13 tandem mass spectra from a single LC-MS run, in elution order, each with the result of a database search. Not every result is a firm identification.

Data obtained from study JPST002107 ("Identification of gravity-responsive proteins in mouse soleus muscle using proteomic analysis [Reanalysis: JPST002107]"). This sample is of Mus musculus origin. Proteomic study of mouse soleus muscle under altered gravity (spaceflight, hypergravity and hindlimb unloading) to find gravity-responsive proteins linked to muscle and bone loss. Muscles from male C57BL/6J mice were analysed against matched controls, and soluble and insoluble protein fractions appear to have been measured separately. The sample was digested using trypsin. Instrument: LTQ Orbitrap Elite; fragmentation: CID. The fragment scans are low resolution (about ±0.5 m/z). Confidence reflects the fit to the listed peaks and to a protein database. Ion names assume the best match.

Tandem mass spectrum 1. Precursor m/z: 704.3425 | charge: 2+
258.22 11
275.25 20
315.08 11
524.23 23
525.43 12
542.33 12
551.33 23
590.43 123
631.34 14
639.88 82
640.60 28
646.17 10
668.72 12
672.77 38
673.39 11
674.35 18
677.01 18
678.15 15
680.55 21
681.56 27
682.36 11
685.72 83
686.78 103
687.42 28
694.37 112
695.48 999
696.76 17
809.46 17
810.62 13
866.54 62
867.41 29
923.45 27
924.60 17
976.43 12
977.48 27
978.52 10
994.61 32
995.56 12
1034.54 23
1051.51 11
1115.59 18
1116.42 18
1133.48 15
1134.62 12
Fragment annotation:
y2 +QK: 275.25
y4 +FE: 551.33
y5 +E: 680.55
y7 +GE: 866.54
y8 +Q: 994.61
y9++ +K[Carbamidomethyl]: 590.43
y10++ +V: 639.88
y8-NH3: 977.48
parent-H2O++: 695.48
y7 13C: 867.41
y8-NH3 13C: 978.52
y8 13C: 995.56
Suggested sequence: EVK[Carbamidomethyl]QGEEFEQK [favoured]

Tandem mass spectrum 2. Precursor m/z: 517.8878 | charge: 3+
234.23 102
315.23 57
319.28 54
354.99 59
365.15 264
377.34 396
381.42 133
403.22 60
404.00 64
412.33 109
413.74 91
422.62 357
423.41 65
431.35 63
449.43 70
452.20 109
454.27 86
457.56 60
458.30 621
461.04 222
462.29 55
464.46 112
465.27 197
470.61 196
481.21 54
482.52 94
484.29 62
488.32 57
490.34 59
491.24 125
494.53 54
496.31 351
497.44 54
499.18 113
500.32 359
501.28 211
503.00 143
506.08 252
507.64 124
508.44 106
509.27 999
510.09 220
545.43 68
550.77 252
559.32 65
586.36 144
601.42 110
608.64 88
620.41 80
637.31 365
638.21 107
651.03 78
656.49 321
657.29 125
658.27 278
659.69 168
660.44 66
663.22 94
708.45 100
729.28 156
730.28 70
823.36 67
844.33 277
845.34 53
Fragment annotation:
y2 +SK: 234.23
y4 +AM[Oxidation]: 452.20
y5 +G: 509.27
y6 +Q: 637.31
y6++: 319.28
y7 +A: 708.45
y8 +D: 823.36
y8++: 412.33
b4: 454.27
b6 +FG: 658.27
b7 +A: 729.28
b7++: 365.15
b8 +D: 844.33
b8++: 422.62
b9++ +A: 458.30
b11++ +QG: 550.77
b12++ +A: 586.36
b13++ +M[Oxidation]: 659.69
y5-H2O: 491.24
y8-H2O++: 403.22
b8-H2O++: 413.74
y5 13C: 510.09
y6 13C: 638.21
b7 13C: 730.28
b8 13C: 845.34
Suggested sequence: [Carbamidomethyl]-HSGDFGADAQGAM[Oxidation]SK [uncertain]; alternatively H[Carbamidomethyl]SGDFGADAQGAM[Oxidation]SK [outside chance]; alternatively HSGD[Carbamidomethyl]FGADAQGAM[Oxidation]SK [outside chance]

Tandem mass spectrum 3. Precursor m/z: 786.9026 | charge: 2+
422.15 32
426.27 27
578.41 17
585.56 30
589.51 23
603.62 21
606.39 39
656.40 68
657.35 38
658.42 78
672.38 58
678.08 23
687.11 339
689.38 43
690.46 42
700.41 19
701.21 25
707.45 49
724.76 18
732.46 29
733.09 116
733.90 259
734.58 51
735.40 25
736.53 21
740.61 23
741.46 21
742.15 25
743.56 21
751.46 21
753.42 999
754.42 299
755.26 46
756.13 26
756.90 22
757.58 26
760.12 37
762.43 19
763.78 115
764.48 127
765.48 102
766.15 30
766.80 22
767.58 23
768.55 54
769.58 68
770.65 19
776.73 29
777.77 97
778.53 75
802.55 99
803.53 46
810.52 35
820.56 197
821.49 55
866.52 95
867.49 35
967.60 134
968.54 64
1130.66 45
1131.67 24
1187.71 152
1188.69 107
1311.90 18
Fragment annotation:
y3 +C[Carbamidomethyl]SR: 422.15
y5 +PH: 656.40
y6 +P: 753.42
y7 +L: 866.52
y8 +T: 967.60
y9 +Y: 1130.66
y10 +G: 1187.71
y11++ +K[Carbamidomethyl]: 687.11
y12++ +I: 743.56
b5: 606.39
b6 +T: 707.45
b7 +L: 820.56
b4-NH3: 426.27
b5-NH3: 589.51
b6-H2O: 689.38
b7-H2O: 802.55
a5: 578.41
parent-H2O++: 777.77
y5 13C: 657.35
y6 13C: 754.42
b7 13C: 821.49
y7 13C: 867.49
y8 13C: 968.54
y9 13C: 1131.67
y10 13C: 1188.69
Suggested sequence: SIK[Carbamidomethyl]GYTLPPHC[Carbamidomethyl]SR [uncertain]; alternatively [Carbamidomethyl]-SIKGYTLPPHC[Carbamidomethyl]SR [outside chance]

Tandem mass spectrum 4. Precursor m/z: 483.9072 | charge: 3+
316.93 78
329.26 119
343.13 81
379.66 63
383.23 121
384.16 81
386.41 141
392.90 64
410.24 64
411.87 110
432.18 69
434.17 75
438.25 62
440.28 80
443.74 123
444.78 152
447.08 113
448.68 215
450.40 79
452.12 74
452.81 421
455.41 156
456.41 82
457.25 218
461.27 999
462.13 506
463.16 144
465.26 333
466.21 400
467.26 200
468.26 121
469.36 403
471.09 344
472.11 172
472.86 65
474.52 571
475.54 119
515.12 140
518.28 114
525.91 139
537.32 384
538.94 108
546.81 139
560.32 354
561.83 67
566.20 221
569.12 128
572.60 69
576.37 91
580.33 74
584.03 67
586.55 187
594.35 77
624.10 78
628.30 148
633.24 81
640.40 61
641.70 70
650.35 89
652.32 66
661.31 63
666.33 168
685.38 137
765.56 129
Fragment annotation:
y4: 537.32
y5 +E: 666.33
y6 +V: 765.56
y6++: 383.23
b6: 685.38
b6++: 343.13
b7++ +V: 392.90
b8++ +E: 457.25
b11++ +C[Carbamidomethyl]VM: 652.32
Suggested sequence: [Carbamidomethyl]-DGDKLVVEC[Carbamidomethyl]VMK [outside chance]; alternatively DGDK[Carbamidomethyl]LVVEC[Carbamidomethyl]VMK [outside chance]; alternatively DGD[Carbamidomethyl]KLVVEC[Carbamidomethyl]VMK [outside chance]

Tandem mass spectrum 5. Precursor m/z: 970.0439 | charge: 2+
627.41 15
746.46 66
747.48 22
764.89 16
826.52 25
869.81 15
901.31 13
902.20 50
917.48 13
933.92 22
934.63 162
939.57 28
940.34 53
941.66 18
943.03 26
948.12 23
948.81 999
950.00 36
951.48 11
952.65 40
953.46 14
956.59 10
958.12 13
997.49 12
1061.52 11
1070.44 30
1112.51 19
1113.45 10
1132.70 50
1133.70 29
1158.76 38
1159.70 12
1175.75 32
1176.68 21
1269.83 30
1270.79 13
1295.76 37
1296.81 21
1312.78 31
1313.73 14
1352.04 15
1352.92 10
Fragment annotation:
y9: 1175.75
y10 +H: 1312.78
y9-NH3: 1158.76
y10-NH3: 1295.76
b7-H2O: 746.46
y9-NH3 13C: 1159.70
y9 13C: 1176.68
y10-NH3 13C: 1296.81
y10 13C: 1313.73
Suggested sequence: LANLSKHPK[Carbamyl]FEEILTR [outside chance]

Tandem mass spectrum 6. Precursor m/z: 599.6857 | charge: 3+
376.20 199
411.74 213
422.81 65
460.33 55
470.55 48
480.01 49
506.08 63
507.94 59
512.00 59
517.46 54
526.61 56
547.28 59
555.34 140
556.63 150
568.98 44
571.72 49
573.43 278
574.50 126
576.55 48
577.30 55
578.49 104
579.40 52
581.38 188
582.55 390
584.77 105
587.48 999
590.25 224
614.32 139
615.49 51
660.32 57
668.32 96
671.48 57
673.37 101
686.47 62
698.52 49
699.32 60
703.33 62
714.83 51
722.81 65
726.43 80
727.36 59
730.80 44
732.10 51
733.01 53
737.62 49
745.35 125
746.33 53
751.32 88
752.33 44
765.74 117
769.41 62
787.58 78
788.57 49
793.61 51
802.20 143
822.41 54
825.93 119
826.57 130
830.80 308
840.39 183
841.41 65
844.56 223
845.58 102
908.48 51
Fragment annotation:
y3 +KK[Carbamidomethyl]K: 460.33
y4 +L: 573.43
y5 +I: 686.47
y6 +T: 787.58
y7 +G: 844.56
y12++: 671.48
y14++ +C[Carbamidomethyl]T: 802.20
y15++ +G: 830.80
b6: 668.32
b7 +T: 769.41
b8 +A: 840.39
b15++: 825.93
b7-H2O: 751.32
b8-H2O++: 411.74
b5 or y4-H2O: 555.34
b11++ or y10-H2O++: 556.63
y4 13C: 574.50
b7-H2O 13C: 752.33
y6 13C: 788.57
b8 13C: 841.41
y7 13C: 845.58
Suggested sequence: HGC[Carbamidomethyl]TVLTALGTILKK[Carbamidomethyl]K [uncertain]; alternatively HGC[Carbamidomethyl]TVLTALGTILK[Carbamidomethyl]KK [outside chance]

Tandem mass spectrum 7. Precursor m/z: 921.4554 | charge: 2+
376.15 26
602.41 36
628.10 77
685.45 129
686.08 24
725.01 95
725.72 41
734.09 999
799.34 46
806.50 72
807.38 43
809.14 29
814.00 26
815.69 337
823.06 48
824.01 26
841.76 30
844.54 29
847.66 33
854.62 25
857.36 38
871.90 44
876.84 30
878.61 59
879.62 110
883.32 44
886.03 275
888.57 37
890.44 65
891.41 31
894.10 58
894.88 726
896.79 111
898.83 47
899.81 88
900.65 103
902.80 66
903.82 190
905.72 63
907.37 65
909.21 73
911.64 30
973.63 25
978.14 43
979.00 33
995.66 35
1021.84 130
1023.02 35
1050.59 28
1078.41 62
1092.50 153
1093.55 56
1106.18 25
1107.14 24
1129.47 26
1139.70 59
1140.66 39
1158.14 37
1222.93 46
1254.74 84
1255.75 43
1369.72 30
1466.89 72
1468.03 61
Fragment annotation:
y5: 602.41
y7 +FE: 878.61
y9 +NF: 1139.70
y10 +D: 1254.74
y10++: 628.10
y11 +N[Deamidated]: 1369.72
y12 +P: 1466.89
y12++: 734.09
y13++ +Y: 815.69
y12-H2O++: 725.01
b7-H2O: 799.34
b6-H2O or y11++: 685.45
y9 13C: 1140.66
y10 13C: 1255.75
y12 13C: 1468.03
Suggested sequence: VLYPN[Deamidated]DNFFEGKELR [favoured]; alternatively VLYPNDN[Deamidated]FFEGKELR [outside chance]

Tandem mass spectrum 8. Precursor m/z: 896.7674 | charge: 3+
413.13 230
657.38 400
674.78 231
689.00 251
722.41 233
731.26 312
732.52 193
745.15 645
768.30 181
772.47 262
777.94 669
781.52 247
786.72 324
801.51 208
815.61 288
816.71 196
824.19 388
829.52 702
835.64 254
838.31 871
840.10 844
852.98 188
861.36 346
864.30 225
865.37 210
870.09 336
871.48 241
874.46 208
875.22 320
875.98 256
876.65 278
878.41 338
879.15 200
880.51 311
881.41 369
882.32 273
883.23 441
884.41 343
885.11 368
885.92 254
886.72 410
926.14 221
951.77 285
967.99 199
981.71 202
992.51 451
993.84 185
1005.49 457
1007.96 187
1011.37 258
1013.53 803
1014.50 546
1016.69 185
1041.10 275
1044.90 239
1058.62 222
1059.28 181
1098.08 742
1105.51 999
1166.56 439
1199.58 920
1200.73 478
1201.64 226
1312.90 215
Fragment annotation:
y3 +HTR: 413.13
y5 +ED: 657.38
y8 +INE: 1013.53
y9 +W: 1199.58
y17++: 1098.08
y17+++: 732.52
y18++ +H: 1166.56
b6: 772.47
b11++: 689.00
b13++ +IW: 838.31
b16++ +INE: 1016.69
y6-H2O: 768.30
y12++ or y6: 786.72
y8 13C: 1014.50
y9 13C: 1200.73
Suggested sequence: GIWHN[Deamidated]YDKTFLIWINEEDHTR [uncertain]; alternatively GIWHNYDKTFLIWIN[Deamidated]EEDHTR [outside chance]

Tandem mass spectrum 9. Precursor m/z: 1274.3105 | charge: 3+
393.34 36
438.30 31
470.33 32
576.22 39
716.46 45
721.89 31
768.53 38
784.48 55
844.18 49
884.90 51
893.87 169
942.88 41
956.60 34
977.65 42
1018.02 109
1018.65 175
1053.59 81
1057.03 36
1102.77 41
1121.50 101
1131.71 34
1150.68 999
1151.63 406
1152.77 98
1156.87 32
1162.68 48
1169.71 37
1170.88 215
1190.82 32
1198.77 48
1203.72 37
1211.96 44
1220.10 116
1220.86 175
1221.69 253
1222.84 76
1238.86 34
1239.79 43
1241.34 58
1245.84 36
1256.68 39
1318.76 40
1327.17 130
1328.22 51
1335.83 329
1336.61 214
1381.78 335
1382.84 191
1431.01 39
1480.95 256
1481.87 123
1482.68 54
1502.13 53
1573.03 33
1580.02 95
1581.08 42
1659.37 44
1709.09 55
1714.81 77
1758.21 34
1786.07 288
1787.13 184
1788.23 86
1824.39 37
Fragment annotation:
y3 +FAR: 393.34
y6 +YID: 784.48
y8 +TA: 956.60
y9 +P: 1053.59
y10 +P: 1150.68
y11 +A: 1221.69
y12 +C[Carbamidomethyl]: 1381.78
y13 +V: 1480.95
y14 +V: 1580.02
y15 +E: 1709.09
y19++: 1018.02
b6: 716.46
b9 +LIC[Carbamidomethyl]: 1102.77
b12 +TLN: 1431.01
b14 +AA: 1573.03
b16++ +N[Deamidated]V: 893.87
b21++: 1121.50
b23++ +VV: 1220.86
b25++ +C[Carbamidomethyl]A: 1335.83
b25-H2O++: 1327.17
y10 13C: 1151.63
y11 13C: 1222.84
y12 13C: 1382.84
y13 13C: 1481.87
y14 13C: 1581.08
Suggested sequence: KKC[Carbamidomethyl]LGELIC[Carbamidomethyl]TLNAAN[Deamidated]VPAGTEVVC[Carbamidomethyl]APPTAYIDFAR [uncertain]; alternatively KKC[Carbamidomethyl]LGELIC[Carbamidomethyl]TLN[Deamidated]AANVPAGTEVVC[Carbamidomethyl]APPTAYIDFAR [outside chance]
Source protein: Triosephosphate isomerase (Tpi1, P17751); Species: Mus musculus

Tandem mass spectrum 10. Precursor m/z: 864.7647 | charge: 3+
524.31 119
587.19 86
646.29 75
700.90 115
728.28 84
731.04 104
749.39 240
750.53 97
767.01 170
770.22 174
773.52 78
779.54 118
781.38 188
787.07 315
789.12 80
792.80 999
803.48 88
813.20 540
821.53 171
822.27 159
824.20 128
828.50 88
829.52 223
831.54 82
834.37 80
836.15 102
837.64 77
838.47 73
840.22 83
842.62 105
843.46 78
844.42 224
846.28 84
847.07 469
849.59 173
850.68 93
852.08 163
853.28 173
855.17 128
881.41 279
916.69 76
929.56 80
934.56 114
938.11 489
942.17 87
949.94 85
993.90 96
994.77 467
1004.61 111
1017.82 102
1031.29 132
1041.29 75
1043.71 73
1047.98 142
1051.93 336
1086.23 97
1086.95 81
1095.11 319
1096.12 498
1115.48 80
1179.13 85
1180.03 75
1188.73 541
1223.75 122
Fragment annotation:
y7: 749.39
y10++ +GKI: 524.31
y12++ +KD: 646.29
y14++ +LQ[Deamidated]: 767.01
y16++ +ND: 881.41
y17++ +L: 938.11
y18++ +L: 994.77
y19++ +D: 1051.93
y21++ +WS: 1188.73
b7: 831.54
b13++: 773.52
b22++: 1223.75
y8-H2O: 844.42
y21+++ or b14-H2O++: 792.80
y7 13C: 750.53
Suggested sequence: SEWSDLLNDLQ[Deamidated]KDGKITAEEATK [uncertain]; alternatively SEWSDLLN[Deamidated]DLQKDGKITAEEATK [outside chance]
Source protein: ATP-dependent 6-phosphofructokinase, muscle type (Pfkm, P47857); Species: Mus musculus

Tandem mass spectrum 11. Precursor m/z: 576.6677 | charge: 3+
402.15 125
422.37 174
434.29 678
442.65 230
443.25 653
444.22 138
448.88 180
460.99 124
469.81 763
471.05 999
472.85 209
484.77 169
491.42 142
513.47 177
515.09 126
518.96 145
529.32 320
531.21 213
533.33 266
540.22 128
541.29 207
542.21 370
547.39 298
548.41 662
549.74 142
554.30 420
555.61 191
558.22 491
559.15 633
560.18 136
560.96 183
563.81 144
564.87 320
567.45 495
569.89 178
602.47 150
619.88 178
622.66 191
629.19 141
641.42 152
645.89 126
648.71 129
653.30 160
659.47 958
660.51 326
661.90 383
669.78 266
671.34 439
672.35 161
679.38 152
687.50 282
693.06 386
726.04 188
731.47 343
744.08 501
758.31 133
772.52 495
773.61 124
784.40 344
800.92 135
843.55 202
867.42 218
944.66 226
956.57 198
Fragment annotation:
y9++: 529.32
y11++ +DE[Carbamidomethyl]: 679.38
y12++ +E: 744.08
b7++: 442.65
b11++: 671.34
Suggested sequence: QLEDE[Carbamidomethyl]LVSLQKKLK [outside chance]; alternatively QLED[Carbamidomethyl]ELVSLQKKLK [outside chance]

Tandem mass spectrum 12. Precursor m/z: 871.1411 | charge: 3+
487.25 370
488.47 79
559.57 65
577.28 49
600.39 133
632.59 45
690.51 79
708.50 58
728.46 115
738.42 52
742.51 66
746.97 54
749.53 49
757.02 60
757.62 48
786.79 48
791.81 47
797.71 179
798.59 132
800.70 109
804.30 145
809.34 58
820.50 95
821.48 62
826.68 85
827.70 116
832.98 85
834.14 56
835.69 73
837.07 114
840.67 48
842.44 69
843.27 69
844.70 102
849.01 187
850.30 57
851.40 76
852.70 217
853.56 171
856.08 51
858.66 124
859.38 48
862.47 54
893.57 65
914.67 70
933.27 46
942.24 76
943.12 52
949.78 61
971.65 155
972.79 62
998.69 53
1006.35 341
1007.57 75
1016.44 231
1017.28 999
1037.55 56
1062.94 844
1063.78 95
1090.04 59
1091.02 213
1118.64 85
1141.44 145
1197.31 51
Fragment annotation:
y4: 487.25
y5 +L: 600.39
y6 +Q: 728.46
y7 +W: 914.67
y8 +G: 971.65
y9 +F: 1118.64
y14++: 837.07
y15++ +I: 893.57
b11: 1037.55
b14++ +VQD: 690.51
b15++ +I: 746.97
b16++ +F: 820.50
b17++ +G: 849.01
b18++ +W: 942.24
b19++ +Q: 1006.35
b20++ +L: 1062.94
y8 13C: 972.79
Suggested sequence: SPVDAGKAVIVVQDIFGWQLPNTR picked at isotope +1 [secure]
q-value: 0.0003; Source protein: Carboxymethylenebutenolidase homolog (Cmbl, Q8R1G2); Species: Mus musculus; Residues whose order the peaks leave open: S1-V9, V12-D14, P21-R24

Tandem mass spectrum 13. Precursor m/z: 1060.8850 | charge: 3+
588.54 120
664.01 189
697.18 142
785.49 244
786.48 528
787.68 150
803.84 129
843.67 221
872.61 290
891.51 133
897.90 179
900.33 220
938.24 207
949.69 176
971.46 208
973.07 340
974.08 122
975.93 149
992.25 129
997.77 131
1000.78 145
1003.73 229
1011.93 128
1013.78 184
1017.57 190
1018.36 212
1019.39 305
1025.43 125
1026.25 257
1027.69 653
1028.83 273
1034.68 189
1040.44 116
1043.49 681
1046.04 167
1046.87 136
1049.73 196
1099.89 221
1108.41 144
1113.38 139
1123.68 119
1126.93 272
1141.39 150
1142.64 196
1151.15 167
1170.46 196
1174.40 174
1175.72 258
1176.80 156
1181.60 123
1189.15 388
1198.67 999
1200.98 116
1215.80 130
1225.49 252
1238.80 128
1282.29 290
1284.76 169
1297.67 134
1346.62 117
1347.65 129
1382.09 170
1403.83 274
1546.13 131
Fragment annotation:
y8: 785.49
y9 +S: 872.61
y23++: 1123.68
y24++ +M: 1189.15
y26++ +DA: 1282.29
y28++ +DK: 1403.83
b23++: 1198.67
b27++: 1382.09
b7-H2O: 786.48
y10 or y21-H2O++: 1000.78
Suggested sequence: VFQDKDAMLN[Deamidated]AAFALAADISSKSPVAVQGSK [favoured]